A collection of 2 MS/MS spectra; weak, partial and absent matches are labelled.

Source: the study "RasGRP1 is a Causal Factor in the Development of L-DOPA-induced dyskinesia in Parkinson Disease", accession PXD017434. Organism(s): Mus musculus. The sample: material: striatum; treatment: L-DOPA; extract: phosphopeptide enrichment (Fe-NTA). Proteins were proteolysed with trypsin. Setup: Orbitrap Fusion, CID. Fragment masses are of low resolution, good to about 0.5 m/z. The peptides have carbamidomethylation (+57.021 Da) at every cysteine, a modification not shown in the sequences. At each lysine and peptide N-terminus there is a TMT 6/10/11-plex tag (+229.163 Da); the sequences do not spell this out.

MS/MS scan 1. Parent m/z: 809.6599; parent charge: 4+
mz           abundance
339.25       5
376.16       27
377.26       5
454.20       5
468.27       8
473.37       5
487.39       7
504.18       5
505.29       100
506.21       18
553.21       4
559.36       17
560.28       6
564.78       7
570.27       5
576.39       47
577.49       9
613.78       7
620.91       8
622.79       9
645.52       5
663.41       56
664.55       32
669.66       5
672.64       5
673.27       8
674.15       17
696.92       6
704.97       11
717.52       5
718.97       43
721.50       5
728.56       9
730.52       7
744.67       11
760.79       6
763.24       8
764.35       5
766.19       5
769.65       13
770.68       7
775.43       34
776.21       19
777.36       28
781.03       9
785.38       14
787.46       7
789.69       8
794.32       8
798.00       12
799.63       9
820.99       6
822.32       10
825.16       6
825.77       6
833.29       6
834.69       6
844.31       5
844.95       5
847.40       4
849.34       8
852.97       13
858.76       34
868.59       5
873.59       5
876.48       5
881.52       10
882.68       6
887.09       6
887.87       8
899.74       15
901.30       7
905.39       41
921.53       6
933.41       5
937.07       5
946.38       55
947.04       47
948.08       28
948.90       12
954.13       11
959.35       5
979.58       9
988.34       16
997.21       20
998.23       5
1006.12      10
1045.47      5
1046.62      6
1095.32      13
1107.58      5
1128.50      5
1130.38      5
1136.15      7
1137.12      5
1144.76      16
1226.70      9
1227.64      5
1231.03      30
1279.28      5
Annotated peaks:
376.16: y1
505.29: y2
576.39: y3
663.41: y4
559.36: b3
718.97: b10^2+
775.43: b11^2+
946.38: b14^2+
1231.03: b20^2+
1226.70: y10-17 or b8
785.38: parent-98^4+
377.26: y1 M+1
506.21: y2 M+1
560.28: b3 M+1
577.49: y3 M+1
664.55: y4 M+1
Proposed peptide: SLEPCDNT[Phospho]PIIDNITPVVDGISAEK
How sure: fair
Also possible: S[Phospho]LEPCDNTPIIDNITPVVDGISAEK, speculative

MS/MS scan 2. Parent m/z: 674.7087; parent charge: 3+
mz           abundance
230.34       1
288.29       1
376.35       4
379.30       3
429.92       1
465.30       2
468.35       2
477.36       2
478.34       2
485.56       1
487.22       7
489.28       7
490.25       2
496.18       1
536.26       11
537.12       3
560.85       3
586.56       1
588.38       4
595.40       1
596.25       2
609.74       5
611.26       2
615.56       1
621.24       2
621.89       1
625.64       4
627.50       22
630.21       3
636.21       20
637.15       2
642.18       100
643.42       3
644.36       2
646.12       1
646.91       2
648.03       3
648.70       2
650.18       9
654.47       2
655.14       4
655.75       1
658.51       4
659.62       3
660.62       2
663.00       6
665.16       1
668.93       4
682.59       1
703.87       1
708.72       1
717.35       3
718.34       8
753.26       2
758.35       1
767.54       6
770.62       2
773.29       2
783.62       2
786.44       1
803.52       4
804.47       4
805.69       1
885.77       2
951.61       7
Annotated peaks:
376.35: y1
489.28: y2
588.38: y3
717.35: y4
804.47: y5
951.61: y6
536.26: b5^2+
609.74: b6^2+
767.54: b9^2+
379.30: b3-98^2+
487.22: b5-98^2+
560.85: b6-98^2+
642.18: parent-98^3+
490.25: y2 M+1
Proposed peptide: KTS[Phospho]TDFSEVIK
How sure: fair
Also possible: KT[Phospho]STDFSEVIK, speculative; KTST[Phospho]DFSEVIK, speculative